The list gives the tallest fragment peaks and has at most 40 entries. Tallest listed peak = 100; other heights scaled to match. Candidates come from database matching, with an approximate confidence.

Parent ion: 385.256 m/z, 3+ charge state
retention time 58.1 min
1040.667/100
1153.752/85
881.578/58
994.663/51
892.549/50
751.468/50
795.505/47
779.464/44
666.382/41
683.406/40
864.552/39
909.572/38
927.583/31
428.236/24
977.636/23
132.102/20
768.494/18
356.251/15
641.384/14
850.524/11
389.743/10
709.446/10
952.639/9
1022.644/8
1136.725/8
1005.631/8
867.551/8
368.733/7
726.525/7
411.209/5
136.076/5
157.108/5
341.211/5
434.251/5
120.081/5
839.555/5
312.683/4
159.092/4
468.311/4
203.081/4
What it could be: {"RRDVRILLL": 0.99}
Mods: none; Molecular formula: C51H96N18O12; Calculated mass: 1152.7455 Da; Cleavages seen: 5 of 8; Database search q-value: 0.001; Protein's organism: Homo sapiens; Observed mass: 1152.746 Da; Order not fixed by the main ion series: V4-R5
Assignments:
m/z 132.10: y1
m/z 726.53: y6
m/z 157.11: b2^2
m/z 428.24: b3
m/z 683.41: b5
m/z 909.57: b7
m/z 411.21: b3-NH3
m/z 666.38: b5-NH3
m/z 779.46: b6-NH3
m/z 389.74: b6-H2O^2
m/z 892.55: b7-NH3
m/z 1005.63: b8-NH3
m/z 881.58: a7
m/z 1153.75: p

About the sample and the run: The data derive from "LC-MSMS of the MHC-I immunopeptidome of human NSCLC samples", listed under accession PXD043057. Sampled organism(s): Homo sapiens. The peptides were analyzed without enzymatic digestion. MS instrument: orbitrap.